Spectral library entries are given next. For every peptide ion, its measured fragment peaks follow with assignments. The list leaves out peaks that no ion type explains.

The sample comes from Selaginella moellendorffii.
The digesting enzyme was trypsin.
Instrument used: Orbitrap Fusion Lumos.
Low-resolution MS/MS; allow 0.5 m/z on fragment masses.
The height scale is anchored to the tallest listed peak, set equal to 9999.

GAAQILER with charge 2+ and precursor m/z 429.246
```
304.26 <2952> y2
328.22 <1289> b4
365.37 <3380> y6++
413.38 <2221> a5
417.38 <6060> y3
418.29 <996> y3 isotope
420.55 <9999> prec-H2O++
441.41 <1871> b5
530.47 <4382> y4
531.39 <1797> y4 isotope
554.39 <2363> b6
658.52 <2920> y5
659.54 <1103> y5 isotope
683.55 <1767> b7
729.62 <1811> y6
```
Confidence: 0.99

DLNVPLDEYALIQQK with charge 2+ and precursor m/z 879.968
```
343.23 <585> b3
403.36 <438> y3
414.38 <365> a4
442.28 <921> b4
516.45 <505> y4
629.57 <638> y5
659.62 <823> y11++
700.60 <406> y6
708.95 <681> y12++
766.20 <594> y13++
870.59 <1133> prec-H2O++
992.78 <337> y8
1059.68 <432> b9
1107.86 <385> y9
1130.69 <442> b10
1243.87 <646> b11
1317.98 <9999> y11
1318.95 <4353> y11 isotope
1357.03 <1295> b12
1358.10 <605> b12 isotope
```
Confidence: 0.99

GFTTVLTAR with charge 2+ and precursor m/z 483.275
```
246.32 <211> y2
347.42 <495> y3
381.51 <233> y7++
460.44 <2025> y4
461.46 <444> y4 isotope
474.55 <9999> prec-H2O++
488.44 <238> b5-H2O
506.33 <1150> b5
507.33 <259> b5 isotope
559.51 <384> y5
560.49 <128> y5 isotope
619.44 <629> b6
620.43 <164> b6 isotope
660.62 <361> y6
661.69 <148> y6 isotope
720.59 <268> b7
761.65 <566> y7
762.69 <177> y7 isotope
```
Confidence: 0.99

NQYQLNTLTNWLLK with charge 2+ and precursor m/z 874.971
```
406.24 <2265> b3
534.41 <2514> b4
559.46 <2890> y4
630.48 <1667> b5-NH3
647.58 <4296> b5
673.56 <2851> y5
754.24 <2741> y12++
761.60 <1595> b6
774.67 <7480> y6
775.67 <3632> y6 isotope
862.53 <1857> b7
866.44 <3632> prec-H2O++
887.73 <3283> y7
958.72 <3310> b8-NH3
959.72 <1794> b8-NH3 isotope
975.74 <1744> b8
988.81 <4646> y8
989.75 <2837> y8 isotope
1085.84 <1993> y9-NH3
1102.90 <9999> y9
1103.86 <8359> y9 isotope
1215.93 <9169> y10
1216.98 <6489> y10 isotope
1344.04 <5039> y11
1345.08 <4585> y11 isotope
1376.94 <1727> b11
1490.07 <2778> b12 or y12-NH3
1507.15 <5859> y12
1508.14 <4602> y12 isotope
1603.18 <2164> b13
1604.18 <2174> b13 isotope
```
Confidence: 0.99